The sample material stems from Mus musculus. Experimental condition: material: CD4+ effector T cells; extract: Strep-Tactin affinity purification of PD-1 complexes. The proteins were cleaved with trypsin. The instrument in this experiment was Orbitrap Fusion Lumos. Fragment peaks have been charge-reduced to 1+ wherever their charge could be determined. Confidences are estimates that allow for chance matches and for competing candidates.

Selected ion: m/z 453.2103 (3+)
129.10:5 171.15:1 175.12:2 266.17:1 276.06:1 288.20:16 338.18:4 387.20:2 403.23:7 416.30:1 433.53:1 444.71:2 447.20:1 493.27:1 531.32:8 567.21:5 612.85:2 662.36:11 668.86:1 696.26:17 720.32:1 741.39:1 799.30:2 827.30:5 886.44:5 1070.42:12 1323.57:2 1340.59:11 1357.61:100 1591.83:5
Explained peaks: 175.12 is y1, 288.20 is y2, 403.23 is y3, 531.32 is y4, 266.17 is y4^2, 662.36 is y5, 567.21 is b4, 696.26 is b5, 827.30 is b6, 1070.42 is b8, 387.20 is y6-H2O^2, 799.30 is a6, 447.20 is precursor-H2O^3, 1357.61 is precursor
Candidates, best first:
1. [+57.0215]-NHEEEMKDLR (0.65)
2. NH[+57.0215]EEEMKDLR (0.05)
3. something unlisted (0.30)
The peaks do not settle the modification site.
Precursor neutral mass: 1356.609 Da